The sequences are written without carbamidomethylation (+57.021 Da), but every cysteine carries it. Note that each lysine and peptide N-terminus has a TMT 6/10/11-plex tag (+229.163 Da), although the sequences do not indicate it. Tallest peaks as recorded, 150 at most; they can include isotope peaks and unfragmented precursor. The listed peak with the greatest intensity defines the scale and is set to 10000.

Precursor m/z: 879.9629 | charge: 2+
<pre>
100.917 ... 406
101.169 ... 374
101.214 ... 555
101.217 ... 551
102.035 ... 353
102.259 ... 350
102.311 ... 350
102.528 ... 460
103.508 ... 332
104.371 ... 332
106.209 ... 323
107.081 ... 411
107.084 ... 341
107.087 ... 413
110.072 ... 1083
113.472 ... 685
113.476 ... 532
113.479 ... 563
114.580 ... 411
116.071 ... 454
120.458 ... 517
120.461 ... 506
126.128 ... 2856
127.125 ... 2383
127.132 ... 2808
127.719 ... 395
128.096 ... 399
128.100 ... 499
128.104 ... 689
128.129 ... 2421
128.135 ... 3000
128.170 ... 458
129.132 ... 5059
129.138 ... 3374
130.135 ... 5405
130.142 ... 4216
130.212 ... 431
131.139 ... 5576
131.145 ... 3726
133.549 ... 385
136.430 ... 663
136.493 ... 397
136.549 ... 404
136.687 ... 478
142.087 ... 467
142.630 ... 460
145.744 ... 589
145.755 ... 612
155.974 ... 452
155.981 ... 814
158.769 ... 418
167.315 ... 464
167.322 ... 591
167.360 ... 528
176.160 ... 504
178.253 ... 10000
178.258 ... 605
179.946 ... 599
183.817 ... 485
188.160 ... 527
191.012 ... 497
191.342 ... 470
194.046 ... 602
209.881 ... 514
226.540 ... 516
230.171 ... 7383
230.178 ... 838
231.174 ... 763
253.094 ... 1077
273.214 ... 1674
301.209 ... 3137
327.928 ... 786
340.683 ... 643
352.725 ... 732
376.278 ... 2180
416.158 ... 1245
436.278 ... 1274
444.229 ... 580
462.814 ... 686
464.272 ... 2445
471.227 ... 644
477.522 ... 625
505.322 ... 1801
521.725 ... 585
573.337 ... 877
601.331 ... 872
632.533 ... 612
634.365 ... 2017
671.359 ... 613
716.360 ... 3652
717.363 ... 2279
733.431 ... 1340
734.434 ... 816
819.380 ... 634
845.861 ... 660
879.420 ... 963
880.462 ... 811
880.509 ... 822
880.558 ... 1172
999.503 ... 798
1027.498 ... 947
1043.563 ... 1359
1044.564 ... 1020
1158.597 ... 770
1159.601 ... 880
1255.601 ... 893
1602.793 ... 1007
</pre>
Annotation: 376.28 y1+ +K, 505.32 y2+ +E, 634.37 y3+ +E, 733.43 y4+ +V, 1043.56 y6+ +YF, 1158.60 y7+ +D, 301.21 b1+ +A, 464.27 b2+ +Y, 601.33 b3+ +H, 716.36 b4+ +D, 273.21 a1+, 436.28 a2+, 573.34 a3+, 416.16 YHD internal, 110.07 imm(H), 230.17 tag ion, 126.13 reporter, 127.13 reporter, 127.13 reporter, 128.13 reporter, 128.14 reporter, 129.13 reporter, 129.14 reporter, 130.14 reporter, 130.14 reporter, 131.14 reporter, 131.15 reporter, 231.17 tag ion isotope, 717.36 b4+ isotope, 734.43 y4+ isotope, 1044.56 y6+ isotope, 1159.60 y7+ isotope
Suggested sequence: AYHDYFVEEK
Conf.: near certain, 99%
Competing matches: none
Theoretical neutral mass: 1757.9030 Da
Intensity explained: 60%
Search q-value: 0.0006
Organism: Desulfitobacterium hafniense
Observed mass: 1757.911 Da
Stretches of unproven order: Y5-F6

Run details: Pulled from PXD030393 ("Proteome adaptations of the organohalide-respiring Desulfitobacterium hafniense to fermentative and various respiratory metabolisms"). The analysed material came from Desulfitobacterium hafniense DCB-2. Experimental condition: strain: DCB-2; material: cells; extract: OFF-Gel peptide fraction; fraction: 03. The protein sample was treated with trypsin for digestion. Mass spectrometer Orbitrap Fusion Lumos, fragmentation HCD.